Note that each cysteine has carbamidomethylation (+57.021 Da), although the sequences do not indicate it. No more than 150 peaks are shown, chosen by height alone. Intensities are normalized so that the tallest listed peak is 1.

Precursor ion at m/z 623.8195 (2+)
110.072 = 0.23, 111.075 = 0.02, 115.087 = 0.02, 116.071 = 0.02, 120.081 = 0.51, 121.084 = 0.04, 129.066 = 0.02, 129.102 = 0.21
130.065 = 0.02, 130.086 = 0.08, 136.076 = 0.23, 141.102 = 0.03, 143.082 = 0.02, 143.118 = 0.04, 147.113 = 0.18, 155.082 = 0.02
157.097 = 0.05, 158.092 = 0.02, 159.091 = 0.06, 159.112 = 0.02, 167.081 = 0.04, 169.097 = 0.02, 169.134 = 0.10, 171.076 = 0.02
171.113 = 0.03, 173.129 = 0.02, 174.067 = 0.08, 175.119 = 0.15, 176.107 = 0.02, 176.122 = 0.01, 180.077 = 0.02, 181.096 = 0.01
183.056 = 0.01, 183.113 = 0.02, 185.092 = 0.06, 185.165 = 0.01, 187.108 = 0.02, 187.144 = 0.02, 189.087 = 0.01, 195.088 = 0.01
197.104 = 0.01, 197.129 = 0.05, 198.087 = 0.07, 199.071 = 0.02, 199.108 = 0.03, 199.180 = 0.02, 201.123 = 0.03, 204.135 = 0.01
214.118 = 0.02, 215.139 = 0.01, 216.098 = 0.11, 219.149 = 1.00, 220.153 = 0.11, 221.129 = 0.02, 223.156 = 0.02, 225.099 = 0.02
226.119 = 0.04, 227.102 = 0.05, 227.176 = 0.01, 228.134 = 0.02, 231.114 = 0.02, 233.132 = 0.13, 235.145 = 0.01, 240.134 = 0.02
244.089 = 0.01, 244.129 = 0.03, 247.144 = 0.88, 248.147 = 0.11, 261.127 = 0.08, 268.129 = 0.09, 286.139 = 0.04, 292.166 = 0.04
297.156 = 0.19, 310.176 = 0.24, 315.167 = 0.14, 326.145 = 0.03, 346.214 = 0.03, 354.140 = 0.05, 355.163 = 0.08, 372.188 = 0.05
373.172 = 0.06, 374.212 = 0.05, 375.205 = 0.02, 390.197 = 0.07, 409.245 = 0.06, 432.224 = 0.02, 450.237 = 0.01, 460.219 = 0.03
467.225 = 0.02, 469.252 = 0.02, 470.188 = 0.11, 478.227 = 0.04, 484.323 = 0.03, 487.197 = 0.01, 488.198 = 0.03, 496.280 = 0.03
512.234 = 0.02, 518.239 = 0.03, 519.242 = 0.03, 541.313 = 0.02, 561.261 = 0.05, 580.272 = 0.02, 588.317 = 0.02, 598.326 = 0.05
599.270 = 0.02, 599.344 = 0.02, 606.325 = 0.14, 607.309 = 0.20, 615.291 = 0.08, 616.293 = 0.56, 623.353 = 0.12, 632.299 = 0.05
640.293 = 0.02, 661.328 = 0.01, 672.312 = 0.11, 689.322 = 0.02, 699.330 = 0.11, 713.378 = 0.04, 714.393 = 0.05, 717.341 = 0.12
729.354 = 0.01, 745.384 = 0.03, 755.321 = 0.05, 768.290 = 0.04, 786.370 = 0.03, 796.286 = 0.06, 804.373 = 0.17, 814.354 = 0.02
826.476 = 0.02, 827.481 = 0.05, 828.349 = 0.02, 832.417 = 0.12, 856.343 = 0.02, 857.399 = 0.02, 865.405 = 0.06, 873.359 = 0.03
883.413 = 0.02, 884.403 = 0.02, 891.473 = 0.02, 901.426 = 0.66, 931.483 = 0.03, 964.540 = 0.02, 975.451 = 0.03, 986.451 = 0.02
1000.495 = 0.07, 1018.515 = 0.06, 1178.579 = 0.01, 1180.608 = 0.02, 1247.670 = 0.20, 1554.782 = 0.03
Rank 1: FVVPSTPEQDK [confident, 99%]
Chemical formula: C56H87N13O19; Calculated mass: 1245.6241 Da; Precursor error: +0.3 ppm; Neutral mass: 1245.624 Da; Order not shown by the fragments: F1-V2, Q9-D10
Peak assignments:
120.081 immonium F
121.084 immonium F isotope
129.102 y(1)-H2O
130.086 y(1)-NH3
147.113 y(1)
157.097 int PS-CO
167.081 int PS-H2O
169.134 int VP-CO
171.076 int ST-H2O
171.113 int TP-CO
181.096 int TP-H2O
185.092 int PS
189.087 int ST
197.129 int VP
199.108 int TP
219.149 a(2)
220.153 a(2) isotope
227.102 int PE
244.129 y(2)-H2O
247.144 b(2)
248.147 b(2) isotope
268.129 int PST-H2O
286.139 int PST
346.214 b(3)
355.163 int PEQ
372.188 y(3)-H2O
373.172 y(3)-NH3
390.197 y(3)
470.188 int PEQD
512.234 int PSTPE
519.242 y(4)
599.270 y(5)-NH3
616.293 y(5)
640.293 int PSTPEQ
699.330 y(6)-H2O
717.341 y(6)
786.370 y(7)-H2O
804.373 y(7)
883.413 y(8)-H2O
884.403 y(8)-NH3
901.426 y(8)
1000.495 y(9)

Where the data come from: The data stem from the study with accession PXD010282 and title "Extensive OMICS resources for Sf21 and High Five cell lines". Species listed for the study: Spodoptera frugiperda and Trichoplusia ni. Recorded for this sample: strain: Sf21; material: cells; extract: tryptic peptides, high pH reversed-phase prefractionated; method: MaxQuant Andromeda peak list, HCD FTMS. Digestion of the proteins employed trypsin. Fragment m/z values are singly charged equivalents where a charge could be assigned, and as recorded otherwise.